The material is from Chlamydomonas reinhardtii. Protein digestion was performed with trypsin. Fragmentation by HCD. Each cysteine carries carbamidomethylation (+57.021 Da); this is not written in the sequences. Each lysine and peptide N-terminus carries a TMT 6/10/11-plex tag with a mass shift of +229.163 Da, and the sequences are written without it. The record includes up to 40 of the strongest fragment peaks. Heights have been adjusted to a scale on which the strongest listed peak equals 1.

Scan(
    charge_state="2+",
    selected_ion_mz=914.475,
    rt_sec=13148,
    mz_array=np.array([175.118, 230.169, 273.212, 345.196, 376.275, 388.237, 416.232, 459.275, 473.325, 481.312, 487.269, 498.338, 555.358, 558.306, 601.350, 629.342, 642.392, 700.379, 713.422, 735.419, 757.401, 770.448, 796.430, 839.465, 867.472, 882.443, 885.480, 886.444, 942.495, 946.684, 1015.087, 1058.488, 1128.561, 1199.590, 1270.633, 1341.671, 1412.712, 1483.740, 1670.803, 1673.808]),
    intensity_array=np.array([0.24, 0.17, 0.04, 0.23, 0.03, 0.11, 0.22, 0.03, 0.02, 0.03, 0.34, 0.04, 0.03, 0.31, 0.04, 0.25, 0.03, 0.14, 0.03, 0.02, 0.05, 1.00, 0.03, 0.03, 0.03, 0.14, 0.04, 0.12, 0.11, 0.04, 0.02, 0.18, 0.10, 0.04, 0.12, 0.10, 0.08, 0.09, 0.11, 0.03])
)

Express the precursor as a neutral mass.
A neutral mass of 1826.935 Da follows from (m/z − 1.00728) × 2.

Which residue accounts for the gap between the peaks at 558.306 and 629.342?
Gap of 71.036 observed, consistent with residue mass 71.037 for alanine (A).

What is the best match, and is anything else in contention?
DAAAAAGEGN[+0.9840]GASGPLLR
Certainty: confident
Lower-ranked matches: n/a

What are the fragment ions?
770.448 (y8) | 487.269 (b3) | 558.306 (b4) | 629.342 (b5) | 175.118 (y1) | 345.196 (b1) | 416.232 (b2) | 1058.488 (b10) | 230.169 (tag ion) | 700.379 (b6) | 1270.633 (y14) | 886.444 (b8) | 942.495 (y10) | 388.237 (a2) | 1341.671 (y15) | 1128.561 (y12) | 1483.740 (y17) | 1412.712 (y16) | 757.401 (b7) | 1199.590 (y13) | 885.480 (y9) | 498.338 (y4) | 601.350 (a5) | 555.358 (y5) | 459.275 (a3) | 642.392 (y6) | 481.312 (y4-NH3) | 867.472 (y9-H2O) | 713.422 (y7)

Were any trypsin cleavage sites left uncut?
There are none.

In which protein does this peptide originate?
PAS domain-containing protein (CHLRE_08g362100v5, A0A2K3DGM5), residues 2348 to 2365.